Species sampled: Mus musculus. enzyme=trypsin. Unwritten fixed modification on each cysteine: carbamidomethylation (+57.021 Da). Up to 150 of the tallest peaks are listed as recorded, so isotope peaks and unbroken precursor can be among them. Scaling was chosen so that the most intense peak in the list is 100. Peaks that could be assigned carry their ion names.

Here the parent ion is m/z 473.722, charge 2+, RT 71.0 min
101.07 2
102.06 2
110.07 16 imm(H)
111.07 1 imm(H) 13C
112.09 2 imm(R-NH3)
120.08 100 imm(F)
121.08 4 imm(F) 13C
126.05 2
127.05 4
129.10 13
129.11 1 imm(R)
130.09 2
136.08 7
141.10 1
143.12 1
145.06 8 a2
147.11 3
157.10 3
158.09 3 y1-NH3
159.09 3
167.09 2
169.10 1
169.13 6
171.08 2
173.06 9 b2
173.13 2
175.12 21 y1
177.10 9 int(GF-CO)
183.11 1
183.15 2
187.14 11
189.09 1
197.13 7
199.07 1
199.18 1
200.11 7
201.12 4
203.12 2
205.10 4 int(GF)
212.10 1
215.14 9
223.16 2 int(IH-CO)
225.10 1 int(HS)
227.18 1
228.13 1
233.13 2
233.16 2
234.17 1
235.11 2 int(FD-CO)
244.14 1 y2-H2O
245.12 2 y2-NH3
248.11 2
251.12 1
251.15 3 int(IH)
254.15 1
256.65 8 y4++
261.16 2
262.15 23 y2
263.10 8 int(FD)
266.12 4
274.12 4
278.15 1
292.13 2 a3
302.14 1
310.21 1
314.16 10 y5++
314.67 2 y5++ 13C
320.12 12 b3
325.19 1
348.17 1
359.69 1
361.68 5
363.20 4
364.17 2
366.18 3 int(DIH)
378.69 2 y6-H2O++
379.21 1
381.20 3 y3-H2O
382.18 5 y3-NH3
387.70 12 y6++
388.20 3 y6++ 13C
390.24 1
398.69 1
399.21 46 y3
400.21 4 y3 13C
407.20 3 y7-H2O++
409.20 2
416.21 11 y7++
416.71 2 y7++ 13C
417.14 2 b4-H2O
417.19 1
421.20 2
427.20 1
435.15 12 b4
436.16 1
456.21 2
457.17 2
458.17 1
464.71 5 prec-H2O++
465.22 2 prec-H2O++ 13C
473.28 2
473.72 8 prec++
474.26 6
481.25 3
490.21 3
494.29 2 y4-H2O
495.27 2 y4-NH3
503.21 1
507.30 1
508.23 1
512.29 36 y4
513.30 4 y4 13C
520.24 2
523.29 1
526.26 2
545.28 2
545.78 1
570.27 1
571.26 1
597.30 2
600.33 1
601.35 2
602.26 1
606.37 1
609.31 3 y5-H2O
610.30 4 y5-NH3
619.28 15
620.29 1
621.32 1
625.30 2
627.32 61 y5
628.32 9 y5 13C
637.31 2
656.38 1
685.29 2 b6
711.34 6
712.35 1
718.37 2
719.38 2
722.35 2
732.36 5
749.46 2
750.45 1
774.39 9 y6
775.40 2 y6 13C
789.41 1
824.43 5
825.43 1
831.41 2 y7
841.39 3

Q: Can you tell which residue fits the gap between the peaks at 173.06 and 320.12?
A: The observed gap, 147.06, agrees with the residue mass of phenylalanine (F), 147.07.

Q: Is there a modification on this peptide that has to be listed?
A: None.

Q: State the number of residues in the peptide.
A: 8 residues in total.

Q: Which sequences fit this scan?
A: DGFDIHSR (prob. 99%)

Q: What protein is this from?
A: Cubilin (Cubn, Q9JLB4), residues 1914 to 1921.

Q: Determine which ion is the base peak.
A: The peak at m/z 120.08 is assigned to imm(F), which represents the immonium ion of phenylalanine.